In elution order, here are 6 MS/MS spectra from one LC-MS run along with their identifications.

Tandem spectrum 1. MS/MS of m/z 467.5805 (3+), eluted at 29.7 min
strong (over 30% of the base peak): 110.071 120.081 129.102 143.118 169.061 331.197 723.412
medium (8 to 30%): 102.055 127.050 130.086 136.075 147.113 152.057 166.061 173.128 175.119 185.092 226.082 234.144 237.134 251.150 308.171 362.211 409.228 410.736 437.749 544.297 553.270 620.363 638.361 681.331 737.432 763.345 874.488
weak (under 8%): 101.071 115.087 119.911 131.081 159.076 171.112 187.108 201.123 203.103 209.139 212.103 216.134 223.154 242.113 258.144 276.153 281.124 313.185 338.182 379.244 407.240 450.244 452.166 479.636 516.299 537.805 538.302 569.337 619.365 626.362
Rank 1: (pyro)-QGKAGLQM(ox)KSPEK, 0.90
Modified residues: cyclisation to pyroglutamate on the N-terminus and oxidation on M8; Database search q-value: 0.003; Species: Homo sapiens; Neutral mass: 1399.720 Da
Assigned peaks: y1 147.113, y2 276.153, y3 2+ 187.108, b2 169.061, b6 538.302, y1-H2O 129.102, y1-NH3 130.086, y2-H2O 258.144, imm. Q 101.071, imm. E 102.055

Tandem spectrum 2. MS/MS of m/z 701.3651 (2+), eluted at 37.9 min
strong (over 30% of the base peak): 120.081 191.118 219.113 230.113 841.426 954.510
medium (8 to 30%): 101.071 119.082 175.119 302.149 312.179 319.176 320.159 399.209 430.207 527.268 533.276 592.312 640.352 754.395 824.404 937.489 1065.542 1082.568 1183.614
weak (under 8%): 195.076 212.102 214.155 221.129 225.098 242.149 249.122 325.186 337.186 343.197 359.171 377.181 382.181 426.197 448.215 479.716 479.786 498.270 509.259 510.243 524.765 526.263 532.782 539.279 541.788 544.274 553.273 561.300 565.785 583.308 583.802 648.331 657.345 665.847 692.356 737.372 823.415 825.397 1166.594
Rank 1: AFTQLSNLQSHR, 0.99
Modified residues: none; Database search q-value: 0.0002; Species: Homo sapiens; Neutral mass: 1400.716 Da
Assigned peaks: y1 175.119, y2 312.179, y3 399.209, y4 527.268, y5 640.352, y6 754.395, y7 841.426, y8 954.510, y9 1082.568, y9 2+ 541.788, y10 1183.614, y10 2+ 592.312, y11 2+ 665.847, b2 219.113, b3 320.159, b4 448.215, b5 561.300, b6 648.331, y3-NH3 382.181, y4-H2O 509.259, y4-NH3 510.243, y6-NH3 737.372, y7-H2O 823.415, y7-NH3 824.404, y8-NH3 937.489, y9-NH3 1065.542, y9-H2O 2+ 532.782, y9-NH3 2+ 533.276, y10-NH3 1166.594, y10-H2O 2+ 583.308, y10-NH3 2+ 583.802, b3-H2O 302.149, b4-H2O 430.207, b5-NH3 544.274, a2 191.118, prec-H2O 2+ 692.356, int. TQ-H2O 212.102, int. QL-CO 214.155, int. FT-CO 221.129, int. SH 225.098, int. TQ 230.113, int. QL 242.149, int. FT 249.122, int. TQL-H2O 325.186, int. TQL 343.197, int. FTQ-H2O 359.171, int. FTQ 377.181, imm. Q 101.071, imm. F 120.081

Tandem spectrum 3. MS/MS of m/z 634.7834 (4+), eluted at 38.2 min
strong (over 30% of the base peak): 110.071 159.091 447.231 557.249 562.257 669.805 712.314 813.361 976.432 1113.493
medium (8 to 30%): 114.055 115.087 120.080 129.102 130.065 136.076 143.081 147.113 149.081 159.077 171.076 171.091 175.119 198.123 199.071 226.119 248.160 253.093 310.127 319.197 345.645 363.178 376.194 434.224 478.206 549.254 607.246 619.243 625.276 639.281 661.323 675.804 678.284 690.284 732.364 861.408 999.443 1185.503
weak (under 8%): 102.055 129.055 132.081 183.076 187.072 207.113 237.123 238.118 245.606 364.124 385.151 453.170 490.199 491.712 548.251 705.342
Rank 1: VFKQYANDNGVDGEWTYDDATK, 0.90
Modified residues: none; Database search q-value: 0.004; Species: Streptococcus sp.; Neutral mass: 2535.104 Da
Assigned peaks: y1 147.113, y2 248.160, y3 319.197, y4 434.224, y5 549.254, y6 712.314, y7 813.361, y8 999.443, y10 1185.503, y1-H2O 129.102, y8-NH3 2+ 491.712, imm. E 102.055, imm. F 120.080, imm. Y 136.076, imm. W 159.091

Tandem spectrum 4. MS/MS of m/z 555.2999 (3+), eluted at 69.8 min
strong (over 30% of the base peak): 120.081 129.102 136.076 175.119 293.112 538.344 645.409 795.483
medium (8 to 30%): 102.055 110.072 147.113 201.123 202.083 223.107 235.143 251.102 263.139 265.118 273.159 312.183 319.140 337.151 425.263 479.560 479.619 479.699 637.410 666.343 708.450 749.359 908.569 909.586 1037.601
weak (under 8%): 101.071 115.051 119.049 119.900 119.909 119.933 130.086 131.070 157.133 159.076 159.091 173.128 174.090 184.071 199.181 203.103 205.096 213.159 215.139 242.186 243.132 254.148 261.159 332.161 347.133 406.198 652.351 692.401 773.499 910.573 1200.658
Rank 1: GGSYVYELSAVLIHR, 0.99
Modified residues: none; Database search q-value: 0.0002; Species: Homo sapiens; Neutral mass: 1662.878 Da
Assigned peaks: y1 175.119, y2 312.183, y3 425.263, y4 538.344, y5 637.410, y6 708.450, y7 795.483, y8 908.569, y9 1037.601, y10 1200.658, b2 115.051, b3 202.083, y4-NH3 2+ 261.159, b3-H2O 184.071, b4-H2O 347.133, a3 174.090, int. SA 159.076, int. LS-CO 173.128, int. LS 201.123, int. VL 213.159, int. EL-CO 215.139, int. SY-CO 223.107, int. YV-CO 235.143, int. EL 243.132, int. SY 251.102, int. YV 263.139, int. YE-CO 265.118, int. YE 293.112, int. YEL 406.198, imm. E 102.055, imm. H 110.072, imm. Y 136.076

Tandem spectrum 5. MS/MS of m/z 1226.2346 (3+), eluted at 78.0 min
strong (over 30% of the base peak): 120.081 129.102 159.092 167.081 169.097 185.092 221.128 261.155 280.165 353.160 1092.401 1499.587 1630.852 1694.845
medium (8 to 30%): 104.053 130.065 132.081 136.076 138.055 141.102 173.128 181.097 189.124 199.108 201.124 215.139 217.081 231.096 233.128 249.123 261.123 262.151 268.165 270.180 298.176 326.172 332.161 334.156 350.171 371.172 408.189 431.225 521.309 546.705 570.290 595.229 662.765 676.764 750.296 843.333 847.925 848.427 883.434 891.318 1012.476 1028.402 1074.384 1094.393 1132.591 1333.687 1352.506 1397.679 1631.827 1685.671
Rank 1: M(ox)EESHFNSNPYFWPSIPTVSGQIENTM(ox)FINK, 0.90
Modified residues: oxidation on M1 and oxidation on M27; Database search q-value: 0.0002; Species: Homo sapiens; Neutral mass: 3675.682 Da
Assigned peaks: y2 261.155, y4 521.309, y7 883.434, y8 1012.476, y12 1397.679, y15 1694.845, y15 2+ 847.925, b7 891.318, b9 1092.401, b9 2+ 546.705, b10 2+ 595.229, b11 1352.506, b11 2+ 676.764, b12 1499.587, b12 2+ 750.296, b13 1685.671, b13 2+ 843.333, y1-H2O 129.102, b9-CH4SO 1028.402, b9-H2O 1074.384, int. PSI-H2O 280.165, int. PSI 298.176, int. WPS-H2O 353.160, int. WPS 371.172, int. PYF 408.189, int. PTVSGQ 570.290, imm. M 104.053, imm. F 120.081, imm. Y 136.076, imm. W 159.092, y15 2+ isotope 848.427

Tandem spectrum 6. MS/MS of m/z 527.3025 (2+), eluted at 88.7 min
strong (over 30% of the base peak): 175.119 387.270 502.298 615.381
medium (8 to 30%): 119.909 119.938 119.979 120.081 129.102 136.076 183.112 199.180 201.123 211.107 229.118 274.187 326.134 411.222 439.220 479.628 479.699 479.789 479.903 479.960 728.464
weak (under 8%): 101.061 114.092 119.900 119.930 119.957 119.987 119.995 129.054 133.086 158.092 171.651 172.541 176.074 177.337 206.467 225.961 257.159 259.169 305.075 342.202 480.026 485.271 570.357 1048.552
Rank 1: (pyro)-QVDLIDLVR, 0.99
Modified residues: cyclisation to pyroglutamate on the N-terminus; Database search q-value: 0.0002; Species: Homo sapiens; Neutral mass: 1052.590 Da
Assigned peaks: y1 175.119, y2 274.187, y3 387.270, y4 502.298, y5 615.381, y6 728.464, b2 211.107, b3 326.134, b4 439.220, y1-NH3 158.092, y2-NH3 257.159, y4-NH3 485.271, a2 183.112, a4 411.222, int. DL-CO 201.123, int. DL 229.118, int. DLI 342.202

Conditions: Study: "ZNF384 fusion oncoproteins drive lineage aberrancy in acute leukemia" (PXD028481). This one is from Homo sapiens. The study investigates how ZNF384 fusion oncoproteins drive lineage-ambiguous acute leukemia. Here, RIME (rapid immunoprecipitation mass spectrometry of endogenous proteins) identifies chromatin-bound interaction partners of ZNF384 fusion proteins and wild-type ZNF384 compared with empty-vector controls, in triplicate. Digested with trypsin. The spectra come from Q Exactive, and fragmentation was by HCD.